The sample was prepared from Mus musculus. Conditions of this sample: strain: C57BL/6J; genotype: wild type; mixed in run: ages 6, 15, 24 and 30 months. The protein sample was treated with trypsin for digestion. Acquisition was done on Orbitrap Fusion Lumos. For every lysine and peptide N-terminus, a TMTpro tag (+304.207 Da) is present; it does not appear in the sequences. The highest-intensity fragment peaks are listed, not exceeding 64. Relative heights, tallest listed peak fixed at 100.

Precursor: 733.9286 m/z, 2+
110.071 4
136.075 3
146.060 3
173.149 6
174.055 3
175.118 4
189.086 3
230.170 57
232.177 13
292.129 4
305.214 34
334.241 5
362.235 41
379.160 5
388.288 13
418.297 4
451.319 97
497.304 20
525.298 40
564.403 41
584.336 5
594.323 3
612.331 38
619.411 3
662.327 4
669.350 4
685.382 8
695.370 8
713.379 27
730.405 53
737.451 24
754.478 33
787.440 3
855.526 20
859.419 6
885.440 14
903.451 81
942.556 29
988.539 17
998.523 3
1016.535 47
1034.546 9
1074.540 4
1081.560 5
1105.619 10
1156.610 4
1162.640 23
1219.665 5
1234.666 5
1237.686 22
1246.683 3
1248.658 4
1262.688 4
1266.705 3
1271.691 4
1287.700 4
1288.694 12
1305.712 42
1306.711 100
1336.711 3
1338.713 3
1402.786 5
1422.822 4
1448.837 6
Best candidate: GYSTW(+3.99)LK - 90%
Modifications: oxidation to kynurenine on W5
Formula: C56[13C]14H109N11[15N]4O18
Theoretical neutral mass: 1465.8426 Da
Intensity explained: 59%
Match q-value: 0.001
Species: Mus musculus
Residues the ladder does not order: none
Fragment assignments:
110.071 4 unassigned
136.075 3 Imm-Y
146.060 3 unassigned
173.149 6 unassigned
174.055 3 unassigned
175.118 4 unassigned
189.086 3 internal-ST
230.170 57 unassigned
232.177 13 unassigned
292.129 4 internal-TW(+3.99)
305.214 34 intact tag
334.241 5 a1+
362.235 41 b1+
379.160 5 internal-STW(+3.99)
388.288 13 unassigned
418.297 4 unassigned
451.319 97 y1+
497.304 20 a2+
525.298 40 b2+
564.403 41 y2+
584.336 5 a3+
594.323 3 b3-H2O+
612.331 38 b3+
619.411 3 unassigned
662.327 4 unassigned
669.350 4 unassigned
685.382 8 a4+
695.370 8 b4-H2O+
713.379 27 b4+
730.405 53 unassigned
737.451 24 y3-NH3+
754.478 33 y3+
787.440 3 unassigned
855.526 20 y4+
859.419 6 unassigned
885.440 14 b5-H2O+
903.451 81 b5+
942.556 29 y5+
988.539 17 a6+
998.523 3 b6-H2O+
1016.535 47 b6+
1034.546 9 unassigned
1074.540 4 unassigned
1081.560 5 unassigned
1105.619 10 y6+
1156.610 4 unassigned
1162.640 23 unassigned
1219.665 5 unassigned
1234.666 5 unassigned
1237.686 22 unassigned
1246.683 3 unassigned
1248.658 4 unassigned
1262.688 4 unassigned
1266.705 3 unassigned
1271.691 4 unassigned
1287.700 4 unassigned
1288.694 12 unassigned
1305.712 42 unassigned
1306.711 100 unassigned
1336.711 3 unassigned
1338.713 3 unassigned
1402.786 5 unassigned
1422.822 4 unassigned
1448.837 6 unassigned